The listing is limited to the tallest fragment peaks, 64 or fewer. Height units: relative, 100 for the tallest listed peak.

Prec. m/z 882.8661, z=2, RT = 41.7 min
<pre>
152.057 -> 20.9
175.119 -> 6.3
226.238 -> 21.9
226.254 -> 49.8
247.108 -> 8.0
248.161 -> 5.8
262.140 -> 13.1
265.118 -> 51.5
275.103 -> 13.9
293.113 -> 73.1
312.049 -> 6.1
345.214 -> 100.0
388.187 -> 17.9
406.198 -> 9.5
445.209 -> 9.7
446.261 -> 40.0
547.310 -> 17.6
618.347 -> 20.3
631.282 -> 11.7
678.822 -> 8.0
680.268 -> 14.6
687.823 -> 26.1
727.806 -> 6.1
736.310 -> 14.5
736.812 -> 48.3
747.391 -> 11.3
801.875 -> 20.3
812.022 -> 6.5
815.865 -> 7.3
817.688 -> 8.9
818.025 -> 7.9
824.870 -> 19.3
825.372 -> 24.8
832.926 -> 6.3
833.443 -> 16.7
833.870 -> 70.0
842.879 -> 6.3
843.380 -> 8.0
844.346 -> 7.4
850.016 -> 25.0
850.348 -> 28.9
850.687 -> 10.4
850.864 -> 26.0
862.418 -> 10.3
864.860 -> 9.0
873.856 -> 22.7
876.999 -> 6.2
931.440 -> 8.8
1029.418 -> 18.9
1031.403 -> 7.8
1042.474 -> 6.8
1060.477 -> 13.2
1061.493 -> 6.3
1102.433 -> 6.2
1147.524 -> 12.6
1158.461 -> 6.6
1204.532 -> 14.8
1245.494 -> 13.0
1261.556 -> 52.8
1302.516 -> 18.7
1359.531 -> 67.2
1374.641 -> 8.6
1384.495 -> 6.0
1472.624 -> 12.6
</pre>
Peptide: EYLGGSES[Phospho]DEATTPTK (99%)
Formula: C70H110N17O34P; Error: +2.1 ppm; Bond coverage: 13 of 15; Residues whose order the peaks leave open: E1-Y2, T15-K16
Interpreted peaks: y2 = 248.161, a2 = 265.118, b2-H2O = 275.103, b2 = 293.113, y3 = 345.214, b3-H2O = 388.187, b3 = 406.198, b4-H2O = 445.209, y4 = 446.261, y5 = 547.310, y6 = 618.347, y13-H3PO4^2 = 631.282, y13^2 = 680.268, y14-H3PO4^2 = 687.823, y14-H2O^2 = 727.806, b7 = 736.310, y14^2 = 736.812, y7 = 747.391, prec-H3PO4^2 = 833.870, y8 = 862.418, prec-H2O^2 = 873.856, y9-H3PO4 = 931.440, y9 = 1029.418, y10-H3PO4 = 1060.477, y11-H3PO4 = 1147.524, y10 = 1158.461, y12-H3PO4 = 1204.532, y11 = 1245.494, y13-H3PO4 = 1261.556, y12 = 1302.516, y13 = 1359.531, y14-H3PO4 = 1374.641, y14 = 1472.624

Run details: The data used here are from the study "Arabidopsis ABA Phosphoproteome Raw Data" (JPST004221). Sample origin: Arabidopsis thaliana. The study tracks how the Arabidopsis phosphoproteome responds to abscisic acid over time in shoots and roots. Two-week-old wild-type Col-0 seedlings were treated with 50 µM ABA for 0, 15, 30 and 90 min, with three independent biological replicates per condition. Phosphopeptides enriched by HAMMOC (hydroxy acid-modified metal oxide chromatography); label-free quantification by data-dependent acquisition on a Q Exactive. Conditions of this sample: strain: Col-0; genotype: wild type; material: shoot; treatment: abscisic acid (ABA); dose: 50 µM; time: 90 min; extract: phosphopeptide enrichment (HAMMOC). The digestion used trypsin. Acquired on Q Exactive with HCD.